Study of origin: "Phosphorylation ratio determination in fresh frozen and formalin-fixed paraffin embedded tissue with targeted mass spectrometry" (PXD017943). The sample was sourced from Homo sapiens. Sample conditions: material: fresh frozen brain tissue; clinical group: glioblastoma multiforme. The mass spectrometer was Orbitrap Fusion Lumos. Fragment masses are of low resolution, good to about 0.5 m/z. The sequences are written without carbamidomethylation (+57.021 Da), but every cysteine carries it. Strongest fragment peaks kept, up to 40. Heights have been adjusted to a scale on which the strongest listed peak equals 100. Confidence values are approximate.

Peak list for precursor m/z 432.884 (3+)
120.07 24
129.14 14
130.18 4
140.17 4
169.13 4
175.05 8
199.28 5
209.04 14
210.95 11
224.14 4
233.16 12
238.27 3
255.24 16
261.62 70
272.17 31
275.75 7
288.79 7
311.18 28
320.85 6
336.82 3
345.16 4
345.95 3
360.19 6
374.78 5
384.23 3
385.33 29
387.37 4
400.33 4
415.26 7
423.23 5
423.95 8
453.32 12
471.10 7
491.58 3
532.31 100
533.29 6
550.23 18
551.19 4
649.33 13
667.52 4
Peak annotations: 175.05 y1, 272.17 y2, 385.33 y3, 532.31 y4, 345.16 b3, 255.24 y2-NH3, 120.07 immonium F, 533.29 y4 13C
Best hit: ESKGS(+79.97)PVFLPR, probability 95% / ES(+79.97)KGSPVFLPR, probability 5%
The fragments leave the site open.
Modifications: phosphorylation on S5 | Elemental formula: C55H90N15O19P | From protein: Cyclin-dependent kinase 12 (CDK12, Q9NYV4) | Neutral mass: 1295.630 Da | Order taken from the database: E1-K3, G4-V7